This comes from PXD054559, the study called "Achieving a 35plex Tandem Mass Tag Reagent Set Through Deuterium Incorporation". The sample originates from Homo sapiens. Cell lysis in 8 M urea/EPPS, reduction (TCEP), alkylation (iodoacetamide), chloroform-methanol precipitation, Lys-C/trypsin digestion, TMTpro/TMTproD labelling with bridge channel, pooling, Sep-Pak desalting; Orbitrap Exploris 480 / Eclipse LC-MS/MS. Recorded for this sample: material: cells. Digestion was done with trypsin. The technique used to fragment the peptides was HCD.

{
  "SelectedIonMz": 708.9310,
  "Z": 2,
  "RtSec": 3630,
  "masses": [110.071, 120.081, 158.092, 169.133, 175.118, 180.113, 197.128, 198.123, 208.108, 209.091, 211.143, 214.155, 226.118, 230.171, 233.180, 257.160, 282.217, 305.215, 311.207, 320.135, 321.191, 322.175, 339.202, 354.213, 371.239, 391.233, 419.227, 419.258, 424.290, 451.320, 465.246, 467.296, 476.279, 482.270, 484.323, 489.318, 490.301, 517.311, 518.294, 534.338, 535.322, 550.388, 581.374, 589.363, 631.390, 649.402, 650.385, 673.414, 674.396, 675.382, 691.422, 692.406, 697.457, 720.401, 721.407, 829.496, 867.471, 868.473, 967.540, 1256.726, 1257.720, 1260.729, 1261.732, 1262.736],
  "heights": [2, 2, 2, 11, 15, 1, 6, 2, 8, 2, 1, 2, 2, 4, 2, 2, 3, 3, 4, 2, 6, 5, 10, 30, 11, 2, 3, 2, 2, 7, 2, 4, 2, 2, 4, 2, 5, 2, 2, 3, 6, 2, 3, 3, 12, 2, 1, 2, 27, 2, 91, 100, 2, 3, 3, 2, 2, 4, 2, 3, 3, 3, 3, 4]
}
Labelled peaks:
y1 +K(tmtpro)	451.320
y2 +V	550.388
y3 +F	697.457
b1 +(tmtpro)-N	419.258
b2 +G	476.279
b3 +L	589.363
b4 +M	720.401
b5 +F	867.471
a4	692.406
imm F	120.081
whole tag	305.215
Interpretation: (tmtpro)-NGLMFVK(tmtpro)
Probability correct: 0.90
Calculated mass: 1415.8456 Da; Error: +1.3 ppm; Matched intensity: 28%; From protein: Ribonuclease H2 subunit B (RNASEH2B, Q5TBB1); Protein positions: 33-39; Protein's organism: Homo sapiens